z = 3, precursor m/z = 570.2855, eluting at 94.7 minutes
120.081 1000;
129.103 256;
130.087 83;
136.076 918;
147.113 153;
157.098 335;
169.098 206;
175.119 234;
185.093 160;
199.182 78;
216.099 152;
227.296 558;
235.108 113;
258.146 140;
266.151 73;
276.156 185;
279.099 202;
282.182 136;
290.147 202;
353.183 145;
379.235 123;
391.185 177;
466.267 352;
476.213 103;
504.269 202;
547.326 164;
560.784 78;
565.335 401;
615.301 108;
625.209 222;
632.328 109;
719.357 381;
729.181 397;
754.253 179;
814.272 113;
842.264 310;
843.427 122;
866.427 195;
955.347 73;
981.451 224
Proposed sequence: SPPALVYDFSQLDEK
How sure: 99%
Other possibilities: none
PTMs: none; Chemical formula: C78H117N17O26; Theoretical neutral mass: 1707.8356 Da; Intensity explained: 73%; Bond coverage: 12 of 14; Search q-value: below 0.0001; Residues the ladder does not order: S1-P2, P3-A4
Labelled peaks:
m/z 120.081: Imm-F
m/z 129.103: y1-18
m/z 130.087: y1-17
m/z 136.076: Imm-Y
m/z 147.113: y1
m/z 157.098: a2
m/z 169.098: int(PA)
m/z 185.093: b2
m/z 216.099: int(SQ)
m/z 235.108: int(FS)
m/z 258.146: y2-18
m/z 266.151: int(PPA)
m/z 276.156: y2
m/z 279.099: int(YD)
m/z 282.182: int(PAL)
m/z 353.183: b4
m/z 379.235: int(PPAL)
m/z 391.185: y3
m/z 466.267: b5
m/z 504.269: y4
m/z 547.326: b6-18
m/z 565.335: b6
m/z 615.301: y5-17
m/z 632.328: y5
m/z 719.357: y6
m/z 843.427: b8
m/z 866.427: y7
m/z 981.451: y8

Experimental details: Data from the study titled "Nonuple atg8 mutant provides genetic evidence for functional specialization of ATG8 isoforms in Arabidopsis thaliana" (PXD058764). The analysed material came from Arabidopsis thaliana. Sample conditions: strain: Col-0; material: seedlings, 7-day-old; extract: streptavidin pull-down of biotinylated proteins, on-bead trypsin digest. Digestion enzyme: trypsin. For these measurements the instrument was Orbitrap Exploris 480 and fragmentation was done by HCD.